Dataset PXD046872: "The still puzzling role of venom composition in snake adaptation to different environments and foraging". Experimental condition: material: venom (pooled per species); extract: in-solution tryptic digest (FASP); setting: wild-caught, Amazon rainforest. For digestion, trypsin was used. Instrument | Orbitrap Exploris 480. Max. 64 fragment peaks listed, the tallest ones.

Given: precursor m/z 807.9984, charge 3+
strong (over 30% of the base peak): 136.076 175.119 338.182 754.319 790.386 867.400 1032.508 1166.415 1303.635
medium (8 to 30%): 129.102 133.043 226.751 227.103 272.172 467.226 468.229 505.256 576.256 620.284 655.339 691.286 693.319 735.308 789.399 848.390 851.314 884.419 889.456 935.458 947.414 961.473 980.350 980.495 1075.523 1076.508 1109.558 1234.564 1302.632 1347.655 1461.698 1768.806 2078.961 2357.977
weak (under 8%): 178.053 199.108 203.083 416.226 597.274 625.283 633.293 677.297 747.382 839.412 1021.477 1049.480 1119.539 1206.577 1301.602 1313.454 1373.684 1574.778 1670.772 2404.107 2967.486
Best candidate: PPVC[+57.0215]GNELLEM[+15.9949]GEEC[+57.0215]DC[+57.0215]GSPR - confident
Mods: carbamidomethylation on C4, oxidation on M11, carbamidomethylation on C15 and carbamidomethylation on C17 | Calculated monoisotopic mass: 2420.9705 Da | Error: +1.2 ppm | Matched intensity: 27% | Backbone bonds with an ion: 12 of 20 | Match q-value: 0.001
Marked peaks: 133.04 is immonium C(cam) | 175.12 is y1 | 272.17 is y2 | 416.23 is y4 | 576.26 is y5 | 691.29 is y6 | 754.32 is b7 | 839.41 is a8 | 851.31 is y7 | 867.40 is b8 | 980.35 is y8 | 980.50 is b9 | 1166.42 is y10 | 1313.45 is y11